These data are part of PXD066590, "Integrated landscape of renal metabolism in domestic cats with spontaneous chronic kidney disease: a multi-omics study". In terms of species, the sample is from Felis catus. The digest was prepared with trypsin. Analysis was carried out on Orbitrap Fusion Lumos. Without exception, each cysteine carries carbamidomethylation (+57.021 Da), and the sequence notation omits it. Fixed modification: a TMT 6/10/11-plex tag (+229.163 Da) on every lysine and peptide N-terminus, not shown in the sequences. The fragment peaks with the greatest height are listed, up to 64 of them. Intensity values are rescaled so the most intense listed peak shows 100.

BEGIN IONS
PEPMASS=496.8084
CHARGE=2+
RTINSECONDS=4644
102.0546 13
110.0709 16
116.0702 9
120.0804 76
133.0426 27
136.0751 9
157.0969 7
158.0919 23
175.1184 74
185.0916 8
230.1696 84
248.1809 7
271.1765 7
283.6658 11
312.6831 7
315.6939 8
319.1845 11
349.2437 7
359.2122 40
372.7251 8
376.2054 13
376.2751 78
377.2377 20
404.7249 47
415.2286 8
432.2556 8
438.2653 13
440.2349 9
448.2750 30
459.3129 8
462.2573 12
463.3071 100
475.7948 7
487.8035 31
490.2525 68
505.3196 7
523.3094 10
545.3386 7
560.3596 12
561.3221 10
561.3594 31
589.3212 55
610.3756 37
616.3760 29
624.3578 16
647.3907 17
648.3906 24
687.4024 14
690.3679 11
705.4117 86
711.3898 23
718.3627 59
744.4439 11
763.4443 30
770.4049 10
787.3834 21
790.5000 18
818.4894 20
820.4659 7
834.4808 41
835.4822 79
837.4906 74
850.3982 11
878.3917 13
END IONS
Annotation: 120.0804 imm. F | 158.0919 y1-NH3 | 175.1184 y1 | 230.1696 whole tag | 271.1765 y2-NH3 | 349.2437 a1 | 377.2377 b1 | 415.2286 y4-NH3 | 432.2556 y4 | 448.2750 b2 | 487.8035 parent-H2O^2 | 545.3386 y5 | 561.3594 b3 | 616.3760 y6 | 648.3906 b4 | 687.4024 b5-H2O | 705.4117 b5 | 790.5000 a6 | 818.4894 b6
Sequence: FAISGIR
Confidence: 0.99
Theoretical neutral mass: 991.6018 Da
Mass error: +0.5 ppm
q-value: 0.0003
Source protein: Phosphoglucomutase 2 (PGM2, A0ABI7YVM4)
Location: 513-519
Measured neutral mass: 991.602 Da
Residues whose order the peaks leave open: none